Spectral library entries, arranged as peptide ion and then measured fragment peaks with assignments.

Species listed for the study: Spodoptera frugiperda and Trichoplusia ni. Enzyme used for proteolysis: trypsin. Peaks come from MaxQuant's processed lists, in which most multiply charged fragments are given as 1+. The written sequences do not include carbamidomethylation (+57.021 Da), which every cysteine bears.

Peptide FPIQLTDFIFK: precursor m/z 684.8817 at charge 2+
110.071	9.0;
120.081	100.0 imm. F;
129.102	37.6 y1-H2O;
130.086	25.9 y1-NH3;
136.076	21.6;
147.113	48.2 y1;
157.133	51.5;
159.076	14.6;
169.133	23.7;
175.119	34.5;
183.149	60.4 int PI-CO;
185.128	19.7;
187.071	11.6;
187.144	7.7 int LT-CO;
197.129	12.4 int LT-H2O;
199.180	8.5;
201.087	7.1;
201.124	12.8;
211.144	29.0 int PI;
212.103	6.8;
215.139	7.8 int LT;
217.134	42.2 a2;
226.082	13.3;
229.118	9.7;
242.150	16.7 int IQ;
244.093	23.4;
245.128	45.5 b2;
258.108	14.4;
288.203	7.6;
294.181	50.1 y2;
300.157	16.3;
339.202	31.3 int PIQ;
341.243	16.6;
357.177	7.0;
358.214	10.4 b3;
368.198	7.7;
407.263	7.4 y3;
444.212	11.7;
477.234	8.4 int LTDF;
554.333	25.3 y4;
605.292	11.1;
662.318	14.4;
665.330	6.9;
669.359	7.3 y5;
718.377	7.9;
770.406	30.8 y6;
778.391	9.0;
790.372	7.8;
800.398	8.9;
815.431	14.2 b7;
829.471	9.2;
849.927	9.8;
865.447	8.2;
883.495	51.8 y7;
887.421	37.7;
962.490	12.3 b8;
983.450	7.5;
994.523	24.0 y8-NH3;
995.538	7.9;
1000.487	9.7;
1011.556	53.8 y8;
1124.629	39.9 y9;
1221.688	34.0 y10;
1600.774	11.8
Match probability: 0.99

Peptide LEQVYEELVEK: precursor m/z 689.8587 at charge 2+
110.071	26.6;
112.076	14.9;
120.081	52.8;
129.066	10.4;
129.102	62.4 y1-H2O;
130.086	20.3 y1-NH3;
136.076	67.5 imm. Y;
147.113	37.0 y1;
159.113	7.3;
175.107	14.8;
175.119	13.3;
182.129	11.9;
183.113	23.3;
187.144	7.6;
197.128	10.7;
200.139	30.1 int QV-CO;
204.134	8.4;
210.124	7.4;
215.139	100.0 a2;
228.134	13.8 int QV;
234.123	10.5;
235.119	9.4;
240.098	21.7 int EQ-H2O;
240.134	9.7;
243.134	67.0 b2;
258.109	16.6 int EQ;
258.145	37.5 y2-H2O;
259.092	13.1 int EE;
265.117	12.0 int YE-CO;
276.155	48.5 y2;
293.113	29.8 int YE;
307.143	8.2;
339.166	8.5;
342.198	13.0;
348.189	7.4;
371.192	43.3 b3;
372.176	15.7 int EEL;
374.171	8.0 int VYE-H2O;
375.223	33.0 y3;
392.179	7.2 int VYE;
422.155	39.9 int YEE;
471.245	9.1 int EELV;
488.308	23.8 y4;
503.212	7.5;
521.221	11.8 int VYEE;
535.239	22.1 int YEEL;
563.279	19.3;
606.315	8.3;
617.352	25.8 y5;
632.256	7.6;
634.306	16.1;
726.339	12.9;
728.384	7.5 y6-H2O;
746.393	30.5 y6;
762.360	9.3 b6;
776.403	27.8;
827.387	13.0;
869.434	10.0;
909.455	66.3 y7;
1003.532	7.2;
1008.522	24.3 y8;
1118.570	25.4 y9-H2O;
1119.554	17.6 y9-NH3;
1136.580	11.9 y9
Match probability: 0.99